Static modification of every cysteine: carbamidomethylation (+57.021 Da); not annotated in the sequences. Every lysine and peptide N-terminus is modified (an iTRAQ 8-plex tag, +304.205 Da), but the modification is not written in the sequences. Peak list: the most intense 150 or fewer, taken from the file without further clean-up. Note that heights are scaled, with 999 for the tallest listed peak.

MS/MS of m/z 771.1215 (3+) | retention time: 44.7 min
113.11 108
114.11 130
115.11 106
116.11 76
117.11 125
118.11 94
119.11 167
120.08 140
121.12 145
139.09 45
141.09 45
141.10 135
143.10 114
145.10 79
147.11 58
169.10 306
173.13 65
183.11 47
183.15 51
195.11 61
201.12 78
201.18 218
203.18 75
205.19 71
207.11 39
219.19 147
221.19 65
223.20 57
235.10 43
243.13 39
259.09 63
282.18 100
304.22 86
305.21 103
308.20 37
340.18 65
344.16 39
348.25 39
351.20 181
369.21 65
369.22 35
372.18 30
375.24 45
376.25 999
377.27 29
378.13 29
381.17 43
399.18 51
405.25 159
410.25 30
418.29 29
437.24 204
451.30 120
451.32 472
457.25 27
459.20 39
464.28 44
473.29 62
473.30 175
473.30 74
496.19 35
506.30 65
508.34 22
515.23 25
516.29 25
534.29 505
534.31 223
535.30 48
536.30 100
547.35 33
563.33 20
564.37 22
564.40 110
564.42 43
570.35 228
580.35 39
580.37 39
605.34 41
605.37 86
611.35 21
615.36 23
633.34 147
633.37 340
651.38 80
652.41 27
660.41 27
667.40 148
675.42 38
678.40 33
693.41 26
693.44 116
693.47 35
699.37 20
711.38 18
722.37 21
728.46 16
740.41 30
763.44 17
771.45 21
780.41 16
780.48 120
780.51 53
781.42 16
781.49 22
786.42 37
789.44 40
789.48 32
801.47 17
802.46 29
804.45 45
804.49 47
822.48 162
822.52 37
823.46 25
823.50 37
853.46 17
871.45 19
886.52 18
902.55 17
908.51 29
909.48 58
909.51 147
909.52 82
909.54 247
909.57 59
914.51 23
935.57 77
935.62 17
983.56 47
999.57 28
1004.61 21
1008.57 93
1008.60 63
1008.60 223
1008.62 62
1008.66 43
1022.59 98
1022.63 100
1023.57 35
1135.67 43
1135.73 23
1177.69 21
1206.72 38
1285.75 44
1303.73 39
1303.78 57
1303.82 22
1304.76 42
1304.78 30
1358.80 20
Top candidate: APPPIEVPALSLEELK
Certainty: confident, 99%
Other possibilities: none
Mods: only the fixed ones | Formula: C93[13C]14H179N23[15N]2O30 | Calculated monoisotopic mass: 2310.3660 Da | Intensity explained: 44% | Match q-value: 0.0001 | Precursor neutral mass: 2310.343 Da | Residues the ladder does not order: none
Peak annotations:
376.25	b1+
534.29	int(PPPIE)
451.32	y1+
909.54	b6+
570.35	b3+
1008.60	b7+
119.11	reporter
822.48	y4+
405.25	int(PPPI)
667.40	b4+
121.12	reporter
114.11	reporter
117.11	reporter
780.48	b5+
693.44	y3+
564.40	y2+
113.11	reporter
115.11	reporter
282.18	int(PAL)
536.30	int(PPIEV)
1022.59	y6+
118.11	reporter
935.57	y5+
116.11	reporter
473.30	b2+
369.21	int(PALS)
1303.78	y9+
1285.75	y9-H2O+
1135.67	y7+
348.25	a1+
459.20	int(SLEE)
675.42	y3-H2O+
1206.72	y8+
308.20	int(PPI)
1304.78	y9+ isotope
693.41	y10-NH3++
1358.80	b11-H2O+

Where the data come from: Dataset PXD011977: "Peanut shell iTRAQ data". Derived from Arachis hypogaea. The sample: run type: fraction series; material: shell; extract: high-pH reversed-phase peptide fraction; itraq channels: mixed treatment conditions. Proteins were subjected to digestion with trypsin. Mass spectrometer: TripleTOF 5600.